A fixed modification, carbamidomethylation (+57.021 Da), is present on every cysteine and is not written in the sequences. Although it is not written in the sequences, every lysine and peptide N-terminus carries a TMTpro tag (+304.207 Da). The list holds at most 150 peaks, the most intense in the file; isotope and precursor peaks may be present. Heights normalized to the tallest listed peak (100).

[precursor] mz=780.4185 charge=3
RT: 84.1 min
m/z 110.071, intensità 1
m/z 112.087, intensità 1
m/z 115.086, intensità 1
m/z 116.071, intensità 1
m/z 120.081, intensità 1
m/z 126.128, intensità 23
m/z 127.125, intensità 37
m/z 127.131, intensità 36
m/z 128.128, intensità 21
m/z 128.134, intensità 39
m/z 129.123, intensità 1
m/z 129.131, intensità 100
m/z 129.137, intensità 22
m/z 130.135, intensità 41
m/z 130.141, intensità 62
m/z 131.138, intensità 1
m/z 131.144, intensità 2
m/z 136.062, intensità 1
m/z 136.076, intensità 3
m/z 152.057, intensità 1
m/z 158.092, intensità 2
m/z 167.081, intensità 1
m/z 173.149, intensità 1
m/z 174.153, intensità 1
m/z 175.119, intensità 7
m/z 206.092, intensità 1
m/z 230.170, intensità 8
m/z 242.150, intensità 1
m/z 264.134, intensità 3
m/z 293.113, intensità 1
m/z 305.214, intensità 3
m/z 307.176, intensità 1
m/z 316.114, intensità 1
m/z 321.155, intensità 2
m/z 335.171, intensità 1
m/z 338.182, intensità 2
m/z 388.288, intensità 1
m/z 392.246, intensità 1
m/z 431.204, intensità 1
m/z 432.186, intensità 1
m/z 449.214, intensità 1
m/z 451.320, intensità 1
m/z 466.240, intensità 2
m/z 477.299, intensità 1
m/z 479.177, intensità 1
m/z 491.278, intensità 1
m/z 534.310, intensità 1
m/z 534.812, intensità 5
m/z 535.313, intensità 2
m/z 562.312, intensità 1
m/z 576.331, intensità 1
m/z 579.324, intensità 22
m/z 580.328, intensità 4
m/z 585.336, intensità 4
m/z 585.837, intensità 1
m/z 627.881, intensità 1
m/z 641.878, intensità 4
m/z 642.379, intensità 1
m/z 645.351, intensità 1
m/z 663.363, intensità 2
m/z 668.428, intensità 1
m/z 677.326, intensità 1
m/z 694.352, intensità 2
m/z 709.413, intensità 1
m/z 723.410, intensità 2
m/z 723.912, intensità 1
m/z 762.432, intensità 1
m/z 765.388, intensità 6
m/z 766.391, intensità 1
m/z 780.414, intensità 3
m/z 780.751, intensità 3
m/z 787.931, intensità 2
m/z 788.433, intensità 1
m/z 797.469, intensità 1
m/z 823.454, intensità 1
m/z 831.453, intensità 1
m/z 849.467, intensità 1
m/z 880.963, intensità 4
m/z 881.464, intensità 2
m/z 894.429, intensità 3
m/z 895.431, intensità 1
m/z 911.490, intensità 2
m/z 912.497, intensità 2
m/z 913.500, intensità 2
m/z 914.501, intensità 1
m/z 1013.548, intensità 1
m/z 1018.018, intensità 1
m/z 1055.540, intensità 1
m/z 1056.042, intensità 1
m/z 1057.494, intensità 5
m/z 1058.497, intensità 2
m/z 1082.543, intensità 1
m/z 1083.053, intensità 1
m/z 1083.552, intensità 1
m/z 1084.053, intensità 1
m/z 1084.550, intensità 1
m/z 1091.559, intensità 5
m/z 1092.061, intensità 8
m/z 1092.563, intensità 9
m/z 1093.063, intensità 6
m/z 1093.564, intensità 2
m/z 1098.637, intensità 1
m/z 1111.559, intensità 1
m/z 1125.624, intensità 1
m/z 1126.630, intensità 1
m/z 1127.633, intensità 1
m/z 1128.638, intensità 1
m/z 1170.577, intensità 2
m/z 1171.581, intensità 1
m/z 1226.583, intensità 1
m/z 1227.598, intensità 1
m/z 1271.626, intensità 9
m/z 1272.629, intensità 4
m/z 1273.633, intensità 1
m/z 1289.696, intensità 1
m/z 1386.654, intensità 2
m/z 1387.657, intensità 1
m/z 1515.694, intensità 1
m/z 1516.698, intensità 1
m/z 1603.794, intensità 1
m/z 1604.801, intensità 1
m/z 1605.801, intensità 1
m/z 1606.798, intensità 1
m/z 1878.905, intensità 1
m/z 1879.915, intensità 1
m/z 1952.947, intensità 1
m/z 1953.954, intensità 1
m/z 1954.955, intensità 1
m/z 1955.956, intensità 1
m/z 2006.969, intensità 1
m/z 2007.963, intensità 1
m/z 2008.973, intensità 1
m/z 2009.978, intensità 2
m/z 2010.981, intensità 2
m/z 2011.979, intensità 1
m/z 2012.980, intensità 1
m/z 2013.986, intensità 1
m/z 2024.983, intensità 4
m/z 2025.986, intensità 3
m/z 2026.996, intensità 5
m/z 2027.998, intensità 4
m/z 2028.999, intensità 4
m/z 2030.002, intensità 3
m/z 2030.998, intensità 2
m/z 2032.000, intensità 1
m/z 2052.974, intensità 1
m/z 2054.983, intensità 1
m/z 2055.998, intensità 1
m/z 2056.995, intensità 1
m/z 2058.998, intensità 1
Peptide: SKEDTIYEADLQYR
Assignment confidence: 99%
Elemental formula: C91[13C]14H165N21[15N]4O34; Calculated monoisotopic mass: 2338.2302 Da; Error: +1.5 ppm; Share of listed intensity explained: 80%; Bond coverage: 13 of 13; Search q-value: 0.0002; Neutral mass: 2338.234 Da; Residues the ladder does not order: none
Ion assignments:
- 112.09: imm(R-NH3)
- 126.13: tag reporter
- 127.13: tag reporter
- 127.13: tag reporter
- 128.13: tag reporter
- 128.13: tag reporter
- 129.13: tag reporter
- 129.14: tag reporter
- 130.14: tag reporter
- 130.14: tag reporter
- 131.14: tag reporter
- 131.14: tag reporter
- 136.08: imm(Y)
- 158.09: y1-NH3
- 175.12: y1
- 242.15: internal LQ
- 293.11: internal YE
- 305.21: cleaved tag
- 316.11: internal EAD
- 321.16: y2-NH3
- 338.18: y2
- 392.25: b1
- 449.21: y3-NH3
- 466.24: y3
- 477.30: b3++
- 479.18: internal YEAD
- 534.81: b4++
- 535.31: b4++ 13C
- 576.33: b5-H2O++
- 579.32: y4
- 580.33: y4 13C
- 585.34: b5++
- 585.84: b5++ 13C
- 641.88: b6++
- 642.38: b6++ 13C
- 677.33: y5-NH3
- 694.35: y5
- 723.41: b7++
- 723.91: b7++ 13C
- 765.39: y6
- 766.39: y6 13C
- 780.41: prec+++
- 780.75: prec+++ 13C
- 787.93: b8++
- 788.43: b8++ 13C
- 823.45: b9++
- 880.96: b10++
- 881.46: b10++ 13C
- 894.43: y7
- 895.43: y7 13C
- 1057.49: y8
- 1058.50: y8 13C
- 1170.58: y9
- 1171.58: y9 13C
- 1271.63: y10
- 1272.63: y10 13C
- 1273.63: y10 13C2
- 1386.65: y11
- 1387.66: y11 13C
- 1515.69: y12
- 1516.70: y12 13C

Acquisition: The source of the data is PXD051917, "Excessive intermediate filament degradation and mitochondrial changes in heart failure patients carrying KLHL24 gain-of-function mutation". The sample was taken from Homo sapiens. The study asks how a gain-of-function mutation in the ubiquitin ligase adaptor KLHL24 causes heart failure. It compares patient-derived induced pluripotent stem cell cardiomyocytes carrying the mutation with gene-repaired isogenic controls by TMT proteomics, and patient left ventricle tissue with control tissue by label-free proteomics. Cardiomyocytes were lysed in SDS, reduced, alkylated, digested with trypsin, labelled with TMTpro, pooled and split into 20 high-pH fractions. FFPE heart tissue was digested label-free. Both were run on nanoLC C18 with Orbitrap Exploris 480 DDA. Proteins were digested with trypsin. The mass spectrometer used was Orbitrap Exploris 480, with HCD as the fragmentation method.